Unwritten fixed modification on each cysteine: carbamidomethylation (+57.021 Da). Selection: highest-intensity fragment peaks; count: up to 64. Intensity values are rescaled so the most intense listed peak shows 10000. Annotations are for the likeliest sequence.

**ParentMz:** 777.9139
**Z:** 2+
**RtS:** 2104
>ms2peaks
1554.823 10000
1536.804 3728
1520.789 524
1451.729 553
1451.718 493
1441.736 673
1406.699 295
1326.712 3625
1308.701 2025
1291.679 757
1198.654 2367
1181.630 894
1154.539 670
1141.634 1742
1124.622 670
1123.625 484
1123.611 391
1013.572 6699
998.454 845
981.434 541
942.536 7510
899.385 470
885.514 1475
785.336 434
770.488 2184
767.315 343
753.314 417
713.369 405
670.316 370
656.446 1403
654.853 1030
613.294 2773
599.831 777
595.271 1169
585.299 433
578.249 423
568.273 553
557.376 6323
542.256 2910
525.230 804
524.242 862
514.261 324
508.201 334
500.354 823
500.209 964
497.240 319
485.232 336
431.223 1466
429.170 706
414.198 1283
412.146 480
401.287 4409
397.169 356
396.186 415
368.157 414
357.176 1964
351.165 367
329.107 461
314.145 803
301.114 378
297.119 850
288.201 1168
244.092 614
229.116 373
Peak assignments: 288.201: y2+ +LR | 401.287: y3+ +L | 500.354: y4+ +V | 557.376: y5+ +G | 656.446: y6+ +V | 770.488: y7+ +N | 885.514: y8+ +D | 942.536: y9+ +G | 1013.572: y10+ +A | 1141.634: y11+ +Q | 1198.654: y12+ +G | 599.831: y12++ | 1326.712: y13+ +Q | 1441.736: y14+ +D | 229.116: b2+ +LD | 357.176: b3+ +Q | 414.198: b4+ +G | 542.256: b5+ +Q | 613.294: b6+ +A | 670.316: b7+ +G | 785.336: b8+ +D | 899.385: b9+ +N | 998.454: b10+ +V | 1154.539: b12+ +GV | 1123.625: y11-H2O+ | 1181.630: y12-NH3+ | 1308.701: y13-H2O+ | 654.853: y13-H2O++ | 396.186: b4-H2O+ | 397.169: b4-NH3+ | 524.242: b5-H2O+ | 525.230: b5-NH3+ | 981.434: b10-NH3+ | 514.261: a5+ | 585.299: a6+ | 1554.823: p+ | 244.092: internal-DQ | 301.114: internal-DQG | 314.145: internal-QGQ | 429.170: internal-DQGQ | 1124.622: y11-H2O+ iso1
Candidate: LDQGQAGDNVGVLLR
Confidence in the match: confident, 99%
Chemical formula: C65H111N21O23; Protein: Elongation factor Tu (tufA, Q99QM0); Protein positions: 268-282; Termini: one end was not made by the enzyme; Residues whose order the peaks leave open: L14-R15

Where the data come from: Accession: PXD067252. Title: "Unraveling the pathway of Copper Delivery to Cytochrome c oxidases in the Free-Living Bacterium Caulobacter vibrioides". The specimen is from Caulobacter vibrioides NA1000. Recorded for this sample: strain: NA1000; material: whole cells. The protease here was trypsin. Measured on timsTOF Pro.